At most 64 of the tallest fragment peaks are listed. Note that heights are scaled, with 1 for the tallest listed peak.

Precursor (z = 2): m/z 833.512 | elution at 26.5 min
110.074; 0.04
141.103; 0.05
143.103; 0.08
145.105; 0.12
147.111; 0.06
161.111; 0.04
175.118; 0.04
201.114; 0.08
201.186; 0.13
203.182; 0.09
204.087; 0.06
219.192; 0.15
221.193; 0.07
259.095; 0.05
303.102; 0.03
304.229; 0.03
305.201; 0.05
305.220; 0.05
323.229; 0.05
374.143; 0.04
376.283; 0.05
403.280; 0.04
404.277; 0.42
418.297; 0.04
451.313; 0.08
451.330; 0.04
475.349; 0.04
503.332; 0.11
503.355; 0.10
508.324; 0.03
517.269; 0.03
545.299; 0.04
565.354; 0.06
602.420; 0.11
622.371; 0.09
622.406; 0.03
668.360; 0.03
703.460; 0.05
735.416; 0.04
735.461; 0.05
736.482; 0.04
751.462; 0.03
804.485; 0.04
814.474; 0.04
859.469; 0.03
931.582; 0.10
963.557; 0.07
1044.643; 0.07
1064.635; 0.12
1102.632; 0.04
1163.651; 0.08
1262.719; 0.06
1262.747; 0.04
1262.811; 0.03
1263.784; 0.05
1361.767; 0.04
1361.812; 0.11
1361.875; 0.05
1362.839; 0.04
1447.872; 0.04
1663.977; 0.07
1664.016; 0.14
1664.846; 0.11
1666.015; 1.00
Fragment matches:
1666.015 → parent
404.277 → b1
1064.635 → y8
602.420 → b3
503.355 → b2
931.582 → b6
622.371 → y4
451.313 → y1
1044.643 → b7
963.557 → y7
565.354 → y3
376.283 → a1
703.460 → b4
735.461 → y5
1262.747 → y10
475.349 → a2
814.474 → b5-H2O
Top candidate: (+304.21)-VVVTEVLGGGK(+304.21) - confident, 99%
Modified residues: an iTRAQ 8-plex tag on the N-terminus and an iTRAQ 8-plex tag on K11
Molecular formula: C61[13C]14H132N18[15N]2O21
Theoretical neutral mass: 1665.0286 Da
Intensity explained: 47%
Bond coverage: 8 of 10
Observed mass: 1665.009 Da

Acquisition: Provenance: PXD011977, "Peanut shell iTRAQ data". Derived from Arachis hypogaea. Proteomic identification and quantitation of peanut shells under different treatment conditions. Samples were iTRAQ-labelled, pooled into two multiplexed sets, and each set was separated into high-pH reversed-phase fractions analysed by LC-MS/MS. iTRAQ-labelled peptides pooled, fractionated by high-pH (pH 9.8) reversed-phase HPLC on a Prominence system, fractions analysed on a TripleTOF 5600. Recorded for this sample: run type: fraction series; material: shell; extract: high-pH reversed-phase peptide fraction; itraq channels: mixed treatment conditions. The proteins had been digested by trypsin. What were the spectra measured on? TripleTOF 5600.